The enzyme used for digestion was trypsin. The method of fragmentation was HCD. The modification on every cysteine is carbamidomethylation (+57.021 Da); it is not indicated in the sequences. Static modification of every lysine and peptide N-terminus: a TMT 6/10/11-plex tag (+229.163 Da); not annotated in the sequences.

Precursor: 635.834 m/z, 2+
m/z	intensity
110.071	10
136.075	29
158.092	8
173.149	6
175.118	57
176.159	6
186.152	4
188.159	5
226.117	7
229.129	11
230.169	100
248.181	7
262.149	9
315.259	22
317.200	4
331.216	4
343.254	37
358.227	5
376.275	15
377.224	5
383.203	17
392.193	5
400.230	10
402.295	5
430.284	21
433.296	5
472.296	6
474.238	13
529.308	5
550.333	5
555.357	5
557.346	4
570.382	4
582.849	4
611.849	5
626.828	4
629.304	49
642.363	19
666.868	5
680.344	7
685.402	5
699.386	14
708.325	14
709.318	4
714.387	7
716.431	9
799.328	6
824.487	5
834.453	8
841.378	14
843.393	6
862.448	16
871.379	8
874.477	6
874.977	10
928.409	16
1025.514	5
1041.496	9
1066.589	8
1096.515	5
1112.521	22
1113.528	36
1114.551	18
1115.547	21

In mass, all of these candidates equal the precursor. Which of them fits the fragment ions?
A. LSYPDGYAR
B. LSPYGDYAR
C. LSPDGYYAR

C, i.e. LSPDGYYAR. Ion types: b and y; matched: 7 for A, 7 for B and 10 for C.

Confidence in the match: very strong
Labelled peaks:
| m/z | ion |
|---|---|
| 136.08 | immonium Y |
| 158.09 | y1-NH3 |
| 175.12 | y1 |
| 229.13 | y2-NH3 |
| 230.17 | whole tag |
| 315.26 | a1 |
| 343.25 | b1 |
| 392.19 | y3-NH3 |
| 430.28 | b2 |
| 626.83 | parent-H2O²⁺ |
| 629.30 | y5 |
| 642.36 | b4 |
| 699.39 | b5 |
| 834.45 | a6 |
| 841.38 | y7 |
| 862.45 | b6 |
| 928.41 | y8 |
| 1025.51 | b7 |